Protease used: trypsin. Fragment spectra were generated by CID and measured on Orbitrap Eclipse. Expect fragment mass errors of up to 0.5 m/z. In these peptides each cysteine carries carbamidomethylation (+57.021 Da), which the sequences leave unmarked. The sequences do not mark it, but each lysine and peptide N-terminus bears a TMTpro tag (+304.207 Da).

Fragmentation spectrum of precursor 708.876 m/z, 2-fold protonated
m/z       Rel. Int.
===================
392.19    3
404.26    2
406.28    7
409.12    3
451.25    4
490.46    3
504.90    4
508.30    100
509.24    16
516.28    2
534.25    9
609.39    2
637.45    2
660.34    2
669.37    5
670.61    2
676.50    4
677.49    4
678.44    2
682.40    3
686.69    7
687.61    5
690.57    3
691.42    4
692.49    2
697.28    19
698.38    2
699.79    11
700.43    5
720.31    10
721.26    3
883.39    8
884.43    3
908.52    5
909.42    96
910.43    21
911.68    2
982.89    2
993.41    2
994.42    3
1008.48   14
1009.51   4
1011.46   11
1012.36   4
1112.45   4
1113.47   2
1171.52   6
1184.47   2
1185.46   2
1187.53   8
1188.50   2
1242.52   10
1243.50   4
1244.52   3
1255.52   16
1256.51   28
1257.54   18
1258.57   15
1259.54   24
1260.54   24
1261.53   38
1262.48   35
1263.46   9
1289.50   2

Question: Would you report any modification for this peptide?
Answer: No, there is none to report.

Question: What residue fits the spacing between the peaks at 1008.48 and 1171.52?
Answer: Observed difference: 163.04. Matching residue: tyrosine (Y). Residue mass: 163.06.

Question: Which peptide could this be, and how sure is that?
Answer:
1) TQYPDVYAR - 99%

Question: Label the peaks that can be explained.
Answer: {"392.19": "y3-17", "406.28": "b1", "409.12": "y3", "508.30": "y4", "509.24": "y4 13C", "516.28": "b2-18", "534.25": "b2", "669.37": "a3", "697.28": "b3", "698.38": "b3 13C", "699.79": "parent-18(2+)", "720.31": "y6", "721.26": "y6 13C", "883.39": "y7", "884.43": "y7 13C", "909.42": "b5", "910.43": "b5 13C", "993.41": "y8-18", "994.42": "y8-17", "1008.48": "b6", "1009.51": "b6 13C", "1011.46": "y8", "1012.36": "y8 13C", "1171.52": "b7", "1242.52": "b8", "1243.50": "b8 13C"}

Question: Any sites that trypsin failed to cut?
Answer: Count: 0.

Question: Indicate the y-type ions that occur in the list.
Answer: y3, y4, y6, y7 and y8.